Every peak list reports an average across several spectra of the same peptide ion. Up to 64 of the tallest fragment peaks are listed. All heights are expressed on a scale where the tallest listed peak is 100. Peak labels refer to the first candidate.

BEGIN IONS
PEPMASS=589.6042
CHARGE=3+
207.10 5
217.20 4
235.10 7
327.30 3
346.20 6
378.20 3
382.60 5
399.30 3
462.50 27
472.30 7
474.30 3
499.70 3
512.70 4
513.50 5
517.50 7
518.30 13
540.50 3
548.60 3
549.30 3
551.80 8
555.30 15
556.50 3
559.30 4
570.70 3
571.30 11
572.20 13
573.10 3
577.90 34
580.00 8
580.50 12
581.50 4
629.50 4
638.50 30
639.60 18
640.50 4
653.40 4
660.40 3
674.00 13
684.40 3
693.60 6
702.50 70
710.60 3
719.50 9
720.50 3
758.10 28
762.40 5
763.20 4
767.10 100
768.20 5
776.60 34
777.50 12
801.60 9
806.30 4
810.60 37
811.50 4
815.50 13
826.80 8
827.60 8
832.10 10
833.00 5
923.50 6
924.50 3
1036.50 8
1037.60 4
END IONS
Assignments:
472.30: y4
559.30: y5 +S
660.40: y6 +T
513.50: y9²⁺ +LDH
638.50: y11²⁺ +SY
674.00: y12²⁺ +A
702.50: y13²⁺ +G
767.10: y14²⁺ +E
810.60: y15²⁺ +S
235.10: b2 +FS
758.10: y14-H2O²⁺
801.60: y15-H2O²⁺
346.20: b3-H2O
207.10: a2
Matches:
#1 FSEGASYLDHTSPAER 99%
Modifications: none | Formula: C76H111N21O28 | Calculated mass: 1765.7907 Da | Intensity explained: 46% | Residues the ladder does not order: S6-Y7, L8-H10, P13-R16

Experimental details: The sample analysed here came from Rattus norvegicus. The fragments were produced by CID. MS2 resolution: low (0.5 m/z tolerance).